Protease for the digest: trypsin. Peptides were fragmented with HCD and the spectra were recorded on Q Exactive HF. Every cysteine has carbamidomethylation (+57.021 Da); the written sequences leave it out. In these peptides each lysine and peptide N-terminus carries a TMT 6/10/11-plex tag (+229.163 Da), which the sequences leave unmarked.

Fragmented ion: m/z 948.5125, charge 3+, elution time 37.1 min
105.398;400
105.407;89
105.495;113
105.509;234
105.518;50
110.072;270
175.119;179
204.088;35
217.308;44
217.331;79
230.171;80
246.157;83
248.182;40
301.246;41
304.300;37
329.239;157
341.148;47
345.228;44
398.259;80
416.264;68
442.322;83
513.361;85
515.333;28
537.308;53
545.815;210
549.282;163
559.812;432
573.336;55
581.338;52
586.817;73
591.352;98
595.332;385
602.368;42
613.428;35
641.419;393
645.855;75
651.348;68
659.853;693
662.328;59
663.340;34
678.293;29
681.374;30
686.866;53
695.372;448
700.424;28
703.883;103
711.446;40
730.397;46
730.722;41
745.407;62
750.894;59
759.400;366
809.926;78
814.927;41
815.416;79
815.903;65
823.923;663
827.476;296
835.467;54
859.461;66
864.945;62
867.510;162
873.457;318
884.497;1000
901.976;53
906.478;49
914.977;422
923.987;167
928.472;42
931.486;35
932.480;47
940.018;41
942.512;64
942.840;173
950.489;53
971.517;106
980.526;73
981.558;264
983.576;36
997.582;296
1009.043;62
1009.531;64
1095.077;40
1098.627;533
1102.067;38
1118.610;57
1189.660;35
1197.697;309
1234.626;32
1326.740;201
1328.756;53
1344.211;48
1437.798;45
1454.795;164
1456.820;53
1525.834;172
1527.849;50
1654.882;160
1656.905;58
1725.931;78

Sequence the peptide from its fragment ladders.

The precursor m/z of 948.5125 at charge 3+ translates to a neutral mass of 2842.516 Da.

y series from the C-terminal end, starting value H2O + H+ (19.018):
y1 175.119: +156.101 = R
y2 246.157: +71.038 = A
y3 345.228: +99.071 = V
y4 416.264: +71.036 = A
y5 515.333: +99.069 = V
y6 602.368: +87.035 = S
y8 827.476: +225.108 = a gap, perhaps P + Q
y9 884.497: +57.021 = G
y10 997.582: +113.085 = L/I
y11 1098.627: +101.045 = T
y12 1197.697: +99.070 = V
y13 1326.740: +129.043 = E
y14 1454.795: +128.055 = Q
y15 1525.834: +71.039 = A
y16 1654.882: +129.048 = E
y17 1725.931: +71.049 = A
Difference between MH+ and the last y ion: 1117.59 = residues not identified by this step

The b series is read from the N-terminus and starts from a proton (1.007):
b1 329.239: +328.232 = V with the terminal +229.16
b2 442.322: +113.083 = L/I
b3 513.361: +71.039 = A
b4 641.419: +128.058 = Q
b6 867.510: +226.091 = a gap, perhaps E + P
b7 981.558: +114.048 = N
b8 1118.610: +137.052 = H
b9 1189.660: +71.050 = A

That gives VLAQ(226.091 Da)NHAEAQEVTLG(225.108 Da)SVAVAR; these steps do not settle the rest. Each L may be isoleucine.

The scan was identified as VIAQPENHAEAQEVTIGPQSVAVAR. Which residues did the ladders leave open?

PE accounts for the 226.091 gap (calc. 226.095).
PQ accounts for the 225.108 gap (calc. 225.111).
The whole peptide comes to 2842.514 Da, against 2842.516 measured.

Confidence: 99%
Fragment matches: imm(H) = 110.072, y1 = 175.119, cleaved tag = 230.171, y2 = 246.157, a1 = 301.246, b1 = 329.239, PEN internal = 341.148, y3 = 345.228, y4 = 416.264, b2 = 442.322, b3 = 513.361, y5 = 515.333, b8++ = 559.812, b9-NH3++ = 586.817, b9++ = 595.332, y6 = 602.368, a4 = 613.428, b4 = 641.419, b10++ = 659.853, b11++ = 695.372, b12-NH3++ = 750.894, b12++ = 759.400, b13-NH3++ = 815.416, b13++ = 823.923, y8 = 827.476, b14-NH3++ = 864.945, b6 = 867.510, b14++ = 873.457, y9 = 884.497, b15-H2O++ = 914.977, b15++ = 923.987, p-H2O+++ = 942.512, p-NH3+++ = 942.840, b16-H2O++ = 971.517, b16++ = 980.526, b7 = 981.558, y10 = 997.582, b17++ = 1009.043, y11 = 1098.627, y21++ = 1102.067, b8 = 1118.610, b9 = 1189.660, y12 = 1197.697, y13 = 1326.740, y14 = 1454.795, y15 = 1525.834, y16 = 1654.882, y17 = 1725.931